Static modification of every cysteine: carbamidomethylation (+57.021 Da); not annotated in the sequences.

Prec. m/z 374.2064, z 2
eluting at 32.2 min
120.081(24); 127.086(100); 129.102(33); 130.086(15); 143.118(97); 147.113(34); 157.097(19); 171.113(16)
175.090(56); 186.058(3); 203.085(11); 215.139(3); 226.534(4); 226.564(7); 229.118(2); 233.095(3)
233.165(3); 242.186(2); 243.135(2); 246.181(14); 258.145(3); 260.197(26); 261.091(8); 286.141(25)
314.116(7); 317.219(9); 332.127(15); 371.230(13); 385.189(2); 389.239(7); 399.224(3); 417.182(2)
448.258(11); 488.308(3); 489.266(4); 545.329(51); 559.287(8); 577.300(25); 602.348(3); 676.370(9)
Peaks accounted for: 147.113 y1+ +K; 260.197 y2+ +L; 389.239 y3+ +E; 488.308 y4+ +V; 545.329 y5+ +G; 676.370 y6+ +M; 203.085 b2+ +AM; 129.102 y1-H2O+; 130.086 y1-NH3+; 242.186 y2-H2O+; 371.230 y3-H2O+; 175.090 a2+; 286.141 internal-GVE; 399.224 internal-GVEL; 417.182 internal-MGVE
Peptide matches:
  AMGVELK, firm
Modifications: none; Molecular formula: C32H58N8O10S; Precursor mass error: -1.9 ppm; Explained intensity: 43%; Bond coverage: 6 of 6; Taxon: Fervidobacterium pennivorans; Precursor neutral mass: 746.398 Da; Order not shown by the fragments: none

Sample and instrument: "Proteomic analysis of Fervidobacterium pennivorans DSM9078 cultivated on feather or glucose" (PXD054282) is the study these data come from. Sample from Fervidobacterium pennivorans DSM 9078. Digestion was done with trypsin. Acquired on Orbitrap Exploris 480.